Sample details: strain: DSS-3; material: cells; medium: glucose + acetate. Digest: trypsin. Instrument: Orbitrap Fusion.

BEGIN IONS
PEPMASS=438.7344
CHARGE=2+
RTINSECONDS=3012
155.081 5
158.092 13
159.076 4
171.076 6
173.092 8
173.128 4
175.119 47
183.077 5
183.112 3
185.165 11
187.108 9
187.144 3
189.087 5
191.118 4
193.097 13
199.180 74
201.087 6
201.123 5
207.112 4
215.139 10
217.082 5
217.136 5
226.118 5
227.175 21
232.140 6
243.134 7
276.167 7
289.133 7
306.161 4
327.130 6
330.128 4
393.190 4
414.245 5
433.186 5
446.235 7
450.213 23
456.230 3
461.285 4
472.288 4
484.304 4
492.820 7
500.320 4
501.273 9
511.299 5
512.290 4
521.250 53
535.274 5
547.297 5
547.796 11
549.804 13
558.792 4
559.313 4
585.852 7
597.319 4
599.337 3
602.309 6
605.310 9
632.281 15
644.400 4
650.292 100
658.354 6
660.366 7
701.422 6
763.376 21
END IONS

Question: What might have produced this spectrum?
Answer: LLEAGSMR [firm, 99%]

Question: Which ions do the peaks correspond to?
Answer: y1-NH3 at 158.09; int EA-CO at 173.09; y1 at 175.12; int EA-H2O at 183.08; a2 at 199.18; int EA at 201.09; int LE-CO at 215.14; b2 at 227.18; int LE at 243.13; y2-NH3 at 289.13; y2 at 306.16; y3 at 393.19; y4-NH3 at 433.19; y4 at 450.21; y5 at 521.25; y6-H2O at 632.28; y6 at 650.29; y7 at 763.38

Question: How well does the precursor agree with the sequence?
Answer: The calculated value is m/z 438.7340, and the resulting error is +0.9 ppm.

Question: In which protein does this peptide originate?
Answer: Xylulose kinase (xylB, Q5LV47, Ruegeria pomeroyi), residues 189 to 196.